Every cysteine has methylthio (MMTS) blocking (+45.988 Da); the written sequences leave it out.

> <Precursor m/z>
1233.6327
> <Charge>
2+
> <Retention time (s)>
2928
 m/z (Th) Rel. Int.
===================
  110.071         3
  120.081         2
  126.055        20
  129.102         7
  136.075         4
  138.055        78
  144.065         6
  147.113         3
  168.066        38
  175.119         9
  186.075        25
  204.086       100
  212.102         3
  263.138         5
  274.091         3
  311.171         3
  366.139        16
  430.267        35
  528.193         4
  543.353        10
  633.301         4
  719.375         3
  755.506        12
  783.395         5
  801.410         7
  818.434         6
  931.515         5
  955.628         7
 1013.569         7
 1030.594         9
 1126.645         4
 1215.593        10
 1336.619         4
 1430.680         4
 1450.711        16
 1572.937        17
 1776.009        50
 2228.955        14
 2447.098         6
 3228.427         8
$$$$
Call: VYIN[Glycan:HexNAc2Hex3]QTVIVIPVSK as its M+1 isotope
Posterior probability: 0.90
Lower-ranked matches: none
Modified residues: an N-glycan of composition HexNAc2Hex3 on N4
Formula: C108H181N19O45
Theoretical neutral mass: 2464.2459 Da
Intensity explained: 80%
Cleavages seen: 8 of 13
Fragment annotation:
204.086  HexNAc
138.055  HexNAc fragment
1776.009  Y1
168.066  HexNAc-2H2O
430.267  y4
186.075  HexNAc-H2O
1572.937  Y0
366.139  HexHexNAc
755.506  y7
543.353  y5
1030.594  b9
801.410  b7-NH3
129.102  y1-H2O
955.628  y9
1013.569  b9-NH3
144.065  HexNAc fragment
818.434  b7
931.515  b8
263.138  b2
1126.645  b10-NH3
528.193  Hex2HexNAc
136.075  immonium Y
719.375  b6
147.113  y1

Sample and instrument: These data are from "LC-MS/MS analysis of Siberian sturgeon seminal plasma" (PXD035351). The biological source of the sample is Acipenser baerii. Protein cleavage by trypsin. Mass spectrometer: Orbitrap Exploris 480.